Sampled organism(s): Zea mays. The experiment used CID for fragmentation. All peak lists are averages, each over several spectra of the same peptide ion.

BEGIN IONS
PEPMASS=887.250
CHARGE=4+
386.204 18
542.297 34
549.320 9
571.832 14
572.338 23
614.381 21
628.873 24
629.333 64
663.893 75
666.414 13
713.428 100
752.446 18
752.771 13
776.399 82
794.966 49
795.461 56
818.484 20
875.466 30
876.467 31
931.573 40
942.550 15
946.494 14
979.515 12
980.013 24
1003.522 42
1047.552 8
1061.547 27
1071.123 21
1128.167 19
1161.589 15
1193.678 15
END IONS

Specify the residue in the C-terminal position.
Arginine, R.

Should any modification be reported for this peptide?
No, none.

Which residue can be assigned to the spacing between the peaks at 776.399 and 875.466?
The distance between the peaks is 99.067, which fits the residue mass of valine (V), 99.068.

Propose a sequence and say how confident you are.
{"RGHVVVVALPNLAVYPVVSLGIMSAGAVFSGVNPR": "confident"}

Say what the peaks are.
b14++ 713.428, y7 776.399, b13++ 663.893, y6 629.333, b15++ 13C 795.461, b15++ 794.966, y10 1003.522, b9 931.573, y5 542.297, y8 13C 876.467, y8 875.466, y20++ 13C 980.013, b21++ 1071.123, b8 818.484, y3 386.204, y12 1161.589, b18++ 942.550, b11++ 571.832, y9 946.494, y20++ 979.515, b5 549.320

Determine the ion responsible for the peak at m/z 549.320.
m/z 549.320 is identified as b5, representing the first 5 residues (RGHVV), charge 1+.

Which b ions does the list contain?
b5, b8, b9, b11, b13, b14, b15, b18 and b21.

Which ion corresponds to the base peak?
Ion: b14++. m/z: 713.428. Corresponds to the first 14 residues (RGHVVVVALPNLAV), charge 2+.